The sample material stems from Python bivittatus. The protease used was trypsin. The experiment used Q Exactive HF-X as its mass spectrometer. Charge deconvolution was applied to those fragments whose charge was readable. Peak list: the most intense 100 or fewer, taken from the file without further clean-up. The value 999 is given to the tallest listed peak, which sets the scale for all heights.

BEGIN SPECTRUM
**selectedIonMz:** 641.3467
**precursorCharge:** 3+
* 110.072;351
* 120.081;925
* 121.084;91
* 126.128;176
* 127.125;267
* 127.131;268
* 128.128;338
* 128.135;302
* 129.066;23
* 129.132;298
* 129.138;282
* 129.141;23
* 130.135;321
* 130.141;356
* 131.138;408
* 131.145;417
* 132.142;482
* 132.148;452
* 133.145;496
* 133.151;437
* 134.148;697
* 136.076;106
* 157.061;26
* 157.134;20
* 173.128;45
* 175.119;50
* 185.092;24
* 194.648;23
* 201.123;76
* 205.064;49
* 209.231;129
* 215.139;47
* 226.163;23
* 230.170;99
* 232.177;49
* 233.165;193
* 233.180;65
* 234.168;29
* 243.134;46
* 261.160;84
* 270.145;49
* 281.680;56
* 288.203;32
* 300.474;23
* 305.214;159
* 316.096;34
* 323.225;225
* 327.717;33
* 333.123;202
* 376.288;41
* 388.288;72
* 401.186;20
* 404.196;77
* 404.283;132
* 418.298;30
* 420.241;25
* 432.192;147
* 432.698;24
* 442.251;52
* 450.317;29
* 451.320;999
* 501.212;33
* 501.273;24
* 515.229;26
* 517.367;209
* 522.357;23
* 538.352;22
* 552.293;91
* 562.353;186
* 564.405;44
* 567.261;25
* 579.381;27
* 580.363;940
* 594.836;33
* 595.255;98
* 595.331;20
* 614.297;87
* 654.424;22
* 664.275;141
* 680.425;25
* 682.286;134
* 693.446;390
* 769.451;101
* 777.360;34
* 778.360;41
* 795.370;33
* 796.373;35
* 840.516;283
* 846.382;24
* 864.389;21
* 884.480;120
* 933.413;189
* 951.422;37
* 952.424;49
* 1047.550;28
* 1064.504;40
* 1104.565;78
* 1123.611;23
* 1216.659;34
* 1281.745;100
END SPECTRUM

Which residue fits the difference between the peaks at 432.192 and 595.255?
The residue mass of tyrosine (Y) is 163.063, which matches the gap of 163.063.

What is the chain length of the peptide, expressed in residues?
14 residues long.

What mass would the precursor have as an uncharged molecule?
A neutral mass of 1921.018 Da follows from (m/z − 1.00728) × 3.

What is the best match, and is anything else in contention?
1. M[Oxidation]GQVYSLSSIFLEK[TMTpro] 99%

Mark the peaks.
* 120.081 = imm. F
* 121.084 = imm. F isotope
* 126.128 = reporter ion
* 127.125 = reporter ion
* 127.131 = reporter ion
* 128.128 = reporter ion
* 128.135 = reporter ion
* 129.132 = reporter ion
* 129.138 = reporter ion
* 129.141 = reporter ion
* 130.135 = reporter ion
* 130.141 = reporter ion
* 131.138 = reporter ion
* 131.145 = reporter ion
* 132.142 = reporter ion
* 132.148 = reporter ion
* 133.145 = reporter ion
* 133.151 = reporter ion
* 134.148 = reporter ion
* 136.076 = imm. Y
* 173.128 = SL-CO internal
* 201.123 = SL internal
* 205.064 = b2
* 215.139 = LE-CO internal
* 226.163 = y1²⁺
* 233.165 = IF-CO internal
* 234.168 = IF-CO internal isotope
* 243.134 = LE internal
* 261.160 = IF internal
* 281.680 = y2-H2O²⁺
* 305.214 = whole tag
* 316.096 = b3-NH3
* 333.123 = b3
* 404.196 = a4
* 432.192 = b4
* 451.320 = y1
* 562.353 = y2-H2O
* 567.261 = a5
* 580.363 = y2
* 595.255 = b5
* 664.275 = b6-H2O
* 682.286 = b6
* 693.446 = y3
* 777.360 = b7-H2O
* 795.370 = b7
* 840.516 = y4
* 864.389 = b8-H2O
* 951.422 = b9-H2O
* 1064.504 = b10-H2O

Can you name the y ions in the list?
y1, y2, y3 and y4.